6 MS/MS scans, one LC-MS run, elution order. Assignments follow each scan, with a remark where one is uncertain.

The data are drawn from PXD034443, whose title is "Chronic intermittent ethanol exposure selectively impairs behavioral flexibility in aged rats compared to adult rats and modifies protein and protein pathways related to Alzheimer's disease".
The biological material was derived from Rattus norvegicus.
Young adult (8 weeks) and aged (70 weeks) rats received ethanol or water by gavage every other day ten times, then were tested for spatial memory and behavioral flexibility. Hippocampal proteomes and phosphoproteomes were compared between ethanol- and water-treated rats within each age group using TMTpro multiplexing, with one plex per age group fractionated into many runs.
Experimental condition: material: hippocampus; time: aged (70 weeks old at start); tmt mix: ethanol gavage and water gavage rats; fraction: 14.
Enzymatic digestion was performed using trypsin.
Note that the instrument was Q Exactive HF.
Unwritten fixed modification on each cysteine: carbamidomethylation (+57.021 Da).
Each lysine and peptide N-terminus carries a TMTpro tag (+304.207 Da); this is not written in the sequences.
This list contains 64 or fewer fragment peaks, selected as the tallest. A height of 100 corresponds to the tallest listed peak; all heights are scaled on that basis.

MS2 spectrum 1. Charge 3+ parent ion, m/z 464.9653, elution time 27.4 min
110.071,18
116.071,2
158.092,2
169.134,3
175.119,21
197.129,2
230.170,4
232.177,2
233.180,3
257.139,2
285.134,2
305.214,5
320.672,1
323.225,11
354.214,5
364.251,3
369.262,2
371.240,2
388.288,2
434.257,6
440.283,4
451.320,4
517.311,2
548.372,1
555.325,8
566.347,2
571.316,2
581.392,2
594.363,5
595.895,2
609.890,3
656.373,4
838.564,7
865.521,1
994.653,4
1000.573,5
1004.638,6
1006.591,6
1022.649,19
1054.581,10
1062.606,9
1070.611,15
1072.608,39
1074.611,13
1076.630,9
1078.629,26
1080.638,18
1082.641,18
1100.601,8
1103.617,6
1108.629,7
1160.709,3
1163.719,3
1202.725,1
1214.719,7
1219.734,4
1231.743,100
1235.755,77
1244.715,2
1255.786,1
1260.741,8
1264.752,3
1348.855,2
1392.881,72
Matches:
1. KTPSPVR	tentative, 50%
Observed mass: 1391.874 Da
Peak identities: y1-NH3 = 158.092; y1 = 175.119; cleaved tag = 305.214; y3-NH3 = 354.214; b1++ = 369.262; y3 = 371.240; y5 = 555.325; b6++ = 609.890; y6 = 656.373; b2 = 838.564; a4 = 994.653; b4-H2O = 1004.638; b4 = 1022.649; prec = 1392.881

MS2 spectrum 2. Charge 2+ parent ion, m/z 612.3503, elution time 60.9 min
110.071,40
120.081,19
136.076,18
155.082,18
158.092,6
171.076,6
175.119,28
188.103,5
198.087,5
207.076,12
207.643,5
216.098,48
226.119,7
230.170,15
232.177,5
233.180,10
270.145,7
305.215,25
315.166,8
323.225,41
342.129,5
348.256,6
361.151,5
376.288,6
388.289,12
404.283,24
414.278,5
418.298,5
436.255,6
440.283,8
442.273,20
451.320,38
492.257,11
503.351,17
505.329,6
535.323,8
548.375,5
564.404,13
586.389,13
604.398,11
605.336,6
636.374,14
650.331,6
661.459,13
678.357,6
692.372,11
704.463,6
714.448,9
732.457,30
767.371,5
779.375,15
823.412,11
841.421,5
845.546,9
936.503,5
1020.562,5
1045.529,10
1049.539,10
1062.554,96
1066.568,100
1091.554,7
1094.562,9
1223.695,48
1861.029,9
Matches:
1. VCQMLLR	tentative, 60%
2. MVQCLLR	doubtful, 15%
Observed mass: 1222.686 Da
Peak identities under the best match: y1-NH3 = 158.092; y1 = 175.119; cleaved tag = 305.215; a1 = 376.288; b1 = 404.283; b3 = 692.372; b4 = 823.412; b5 = 936.503; prec = 1223.695

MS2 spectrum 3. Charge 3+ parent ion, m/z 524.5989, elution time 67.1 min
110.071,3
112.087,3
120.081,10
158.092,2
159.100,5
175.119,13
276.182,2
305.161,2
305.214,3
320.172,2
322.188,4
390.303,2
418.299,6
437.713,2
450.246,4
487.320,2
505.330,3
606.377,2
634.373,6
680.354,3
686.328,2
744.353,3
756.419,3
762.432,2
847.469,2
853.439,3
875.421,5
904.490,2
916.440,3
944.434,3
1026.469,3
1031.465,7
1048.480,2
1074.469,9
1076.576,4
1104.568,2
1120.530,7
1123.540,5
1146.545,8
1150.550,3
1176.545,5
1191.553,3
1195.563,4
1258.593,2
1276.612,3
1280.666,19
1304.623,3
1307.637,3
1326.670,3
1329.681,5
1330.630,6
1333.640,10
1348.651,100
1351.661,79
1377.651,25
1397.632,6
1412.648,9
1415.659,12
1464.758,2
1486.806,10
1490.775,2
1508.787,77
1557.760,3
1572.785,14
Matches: no peptide assigned
Observed mass: 1570.775 Da

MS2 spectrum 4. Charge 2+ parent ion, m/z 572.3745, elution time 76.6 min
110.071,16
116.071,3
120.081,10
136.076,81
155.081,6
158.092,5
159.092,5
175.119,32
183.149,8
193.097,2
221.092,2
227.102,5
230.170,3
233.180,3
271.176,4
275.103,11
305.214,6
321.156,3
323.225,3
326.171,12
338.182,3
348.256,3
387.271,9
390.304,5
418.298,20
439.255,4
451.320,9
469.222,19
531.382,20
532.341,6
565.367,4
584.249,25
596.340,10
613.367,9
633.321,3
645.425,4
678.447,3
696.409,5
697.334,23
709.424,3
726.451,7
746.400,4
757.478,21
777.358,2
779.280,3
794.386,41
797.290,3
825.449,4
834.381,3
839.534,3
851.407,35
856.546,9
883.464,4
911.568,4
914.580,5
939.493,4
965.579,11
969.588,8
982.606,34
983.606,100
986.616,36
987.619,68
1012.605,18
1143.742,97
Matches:
1. LLPEVLR	leaning, 70%
Observed mass: 1142.734 Da
Peak identities: y1-NH3 = 158.092; y1 = 175.119; y2-NH3 = 271.176; cleaved tag = 305.214; y3 = 387.271; a1 = 390.304; b1 = 418.298; b2 = 531.382; y5-NH3 = 596.340; y5 = 613.367; y6-NH3 = 709.424; y6 = 726.451; b4 = 757.478; b5 = 856.546; prec = 1143.742

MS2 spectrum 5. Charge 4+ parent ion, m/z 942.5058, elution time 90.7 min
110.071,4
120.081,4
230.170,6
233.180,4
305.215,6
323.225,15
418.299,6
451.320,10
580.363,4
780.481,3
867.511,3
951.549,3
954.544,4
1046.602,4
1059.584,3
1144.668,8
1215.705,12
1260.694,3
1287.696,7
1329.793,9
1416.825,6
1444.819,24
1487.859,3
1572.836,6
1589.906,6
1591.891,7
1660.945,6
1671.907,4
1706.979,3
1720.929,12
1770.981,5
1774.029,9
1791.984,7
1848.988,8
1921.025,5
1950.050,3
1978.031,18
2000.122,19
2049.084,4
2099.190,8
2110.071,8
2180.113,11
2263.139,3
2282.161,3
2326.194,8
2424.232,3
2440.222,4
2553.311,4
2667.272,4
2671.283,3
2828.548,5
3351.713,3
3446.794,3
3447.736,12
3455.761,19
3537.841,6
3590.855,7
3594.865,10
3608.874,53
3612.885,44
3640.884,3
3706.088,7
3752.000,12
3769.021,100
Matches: not identified
Observed mass: 3765.994 Da

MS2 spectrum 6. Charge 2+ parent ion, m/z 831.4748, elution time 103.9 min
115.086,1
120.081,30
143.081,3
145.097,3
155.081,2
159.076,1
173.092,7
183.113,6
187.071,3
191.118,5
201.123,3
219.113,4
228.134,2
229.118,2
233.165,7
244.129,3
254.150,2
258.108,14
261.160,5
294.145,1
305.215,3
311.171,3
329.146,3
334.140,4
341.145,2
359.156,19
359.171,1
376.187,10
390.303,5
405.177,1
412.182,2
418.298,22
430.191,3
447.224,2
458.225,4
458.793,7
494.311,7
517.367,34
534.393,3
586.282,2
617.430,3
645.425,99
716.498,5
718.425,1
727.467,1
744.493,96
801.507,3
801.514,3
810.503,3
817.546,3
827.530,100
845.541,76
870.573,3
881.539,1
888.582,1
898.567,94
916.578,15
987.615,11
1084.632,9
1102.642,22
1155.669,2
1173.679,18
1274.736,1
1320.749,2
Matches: unknown
Observed mass: 1660.935 Da